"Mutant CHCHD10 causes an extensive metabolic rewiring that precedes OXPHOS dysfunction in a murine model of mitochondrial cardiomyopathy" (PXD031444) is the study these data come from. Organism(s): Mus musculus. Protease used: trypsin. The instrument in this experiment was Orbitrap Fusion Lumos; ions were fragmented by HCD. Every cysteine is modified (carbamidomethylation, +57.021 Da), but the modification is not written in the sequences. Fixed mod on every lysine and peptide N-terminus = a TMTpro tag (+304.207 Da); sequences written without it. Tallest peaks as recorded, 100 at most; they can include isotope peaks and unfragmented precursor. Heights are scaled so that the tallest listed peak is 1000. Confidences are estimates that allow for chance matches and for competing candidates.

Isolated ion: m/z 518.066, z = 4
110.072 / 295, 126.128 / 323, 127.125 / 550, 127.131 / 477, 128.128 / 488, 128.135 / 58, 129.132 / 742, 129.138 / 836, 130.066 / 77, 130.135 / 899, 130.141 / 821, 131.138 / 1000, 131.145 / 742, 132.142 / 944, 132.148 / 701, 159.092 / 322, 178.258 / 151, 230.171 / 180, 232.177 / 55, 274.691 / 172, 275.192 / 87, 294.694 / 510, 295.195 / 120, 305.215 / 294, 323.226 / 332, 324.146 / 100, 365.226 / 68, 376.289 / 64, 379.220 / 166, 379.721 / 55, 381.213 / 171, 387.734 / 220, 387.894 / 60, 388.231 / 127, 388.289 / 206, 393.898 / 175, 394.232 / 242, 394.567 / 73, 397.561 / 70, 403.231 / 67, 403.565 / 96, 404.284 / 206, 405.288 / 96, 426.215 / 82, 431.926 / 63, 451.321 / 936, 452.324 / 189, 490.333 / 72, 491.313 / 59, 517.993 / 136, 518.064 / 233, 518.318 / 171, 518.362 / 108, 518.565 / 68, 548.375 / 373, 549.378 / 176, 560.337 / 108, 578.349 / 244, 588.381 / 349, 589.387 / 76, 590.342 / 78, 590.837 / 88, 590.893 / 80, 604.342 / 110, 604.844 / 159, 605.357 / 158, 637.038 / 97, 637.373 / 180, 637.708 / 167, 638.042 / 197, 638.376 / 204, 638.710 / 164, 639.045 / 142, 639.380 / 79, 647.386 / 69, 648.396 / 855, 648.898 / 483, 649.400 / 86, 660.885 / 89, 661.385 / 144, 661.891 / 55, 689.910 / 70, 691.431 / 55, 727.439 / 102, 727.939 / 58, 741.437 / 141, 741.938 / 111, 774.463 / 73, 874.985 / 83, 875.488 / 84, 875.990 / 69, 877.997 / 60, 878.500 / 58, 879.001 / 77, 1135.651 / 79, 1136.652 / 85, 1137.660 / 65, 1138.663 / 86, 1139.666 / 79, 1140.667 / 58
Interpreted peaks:
m/z 451.321: y1 +K
m/z 588.381: y2 +H
m/z 294.694: y2(2+)
m/z 774.463: y3 +W
m/z 387.734: y3(2+)
m/z 689.910: y6(2+) +GKD
m/z 404.284: b1 +V
m/z 491.313: b2 +S
m/z 578.349: b3 +S
m/z 691.431: b4 +L
m/z 648.396: b7(2+) +GKD
m/z 741.437: b8(2+) +W
m/z 379.220: y3-NH3(2+)
m/z 560.337: b3-H2O
m/z 376.289: a1
m/z 518.064: precursor(4+)
m/z 324.146: int(WH)
m/z 490.333: int(GK)
m/z 605.357: int(GKD)
m/z 110.072: immonium H
m/z 159.092: immonium W
m/z 305.215: tag ion
m/z 126.128: tag reporter
m/z 127.125: tag reporter
m/z 127.131: tag reporter
m/z 128.128: tag reporter
m/z 128.135: tag reporter
m/z 129.132: tag reporter
m/z 129.138: tag reporter
m/z 130.135: tag reporter
m/z 130.141: tag reporter
m/z 131.138: tag reporter
m/z 131.145: tag reporter
m/z 132.142: tag reporter
m/z 132.148: tag reporter
m/z 295.195: y2(2+) M+1
m/z 379.721: y3-NH3(2+) M+1
m/z 405.288: b1 M+1
m/z 452.324: y1 M+1
m/z 518.318: precursor(4+) M+1
m/z 518.565: precursor(4+) M+2
m/z 589.387: y2 M+1
m/z 648.898: b7(2+) M+1
m/z 649.400: b7(2+) M+2
m/z 741.938: b8(2+) M+1
Top candidate: VSSLGKDWHK
ID confidence: high
Lower-ranked matches: none
Formula: C76[13C]21H156N18[15N]6O24
Calculated mass: 2068.2251 Da
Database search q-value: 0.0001
Source protein: Cysteine-rich protein 2 (Crip2, Q9DCT8)
Position in protein: 18-27
Protein's organism: Mus musculus
Precursor neutral mass: 2068.235 Da